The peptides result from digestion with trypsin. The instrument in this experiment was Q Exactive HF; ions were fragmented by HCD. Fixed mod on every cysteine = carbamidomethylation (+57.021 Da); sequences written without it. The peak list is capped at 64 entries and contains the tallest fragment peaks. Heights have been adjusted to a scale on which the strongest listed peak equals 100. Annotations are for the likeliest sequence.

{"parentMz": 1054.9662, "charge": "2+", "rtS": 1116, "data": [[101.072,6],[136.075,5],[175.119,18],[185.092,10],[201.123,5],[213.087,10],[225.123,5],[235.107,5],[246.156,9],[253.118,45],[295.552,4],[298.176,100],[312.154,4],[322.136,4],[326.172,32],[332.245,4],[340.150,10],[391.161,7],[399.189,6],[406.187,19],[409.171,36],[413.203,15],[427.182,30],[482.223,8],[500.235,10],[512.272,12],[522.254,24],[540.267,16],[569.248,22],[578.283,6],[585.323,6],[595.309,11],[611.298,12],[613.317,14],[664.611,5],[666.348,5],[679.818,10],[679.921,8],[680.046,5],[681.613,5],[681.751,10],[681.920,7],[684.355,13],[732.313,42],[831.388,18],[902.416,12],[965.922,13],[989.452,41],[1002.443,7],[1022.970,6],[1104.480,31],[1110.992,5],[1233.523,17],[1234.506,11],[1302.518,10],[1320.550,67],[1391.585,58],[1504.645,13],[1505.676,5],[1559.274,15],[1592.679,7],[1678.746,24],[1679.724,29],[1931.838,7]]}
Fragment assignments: {"1320.550": "y11", "732.313": "y5", "989.452": "y8", "1104.480": "y9", "569.248": "y4", "406.187": "y3", "175.119": "y1", "831.388": "y6", "1233.523": "y10", "902.416": "y7", "246.156": "y2", "136.075": "immonium Y"}
Interpretation: MELNSLTSEDSAVYYCAR - 99%
Chemical formula: C88H137N23O33S2 | Calculated mass: 2107.9191 Da | Matched intensity: 29% | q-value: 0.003 | Precursor neutral mass: 2107.918 Da | Cleavage: one end was not made by the enzyme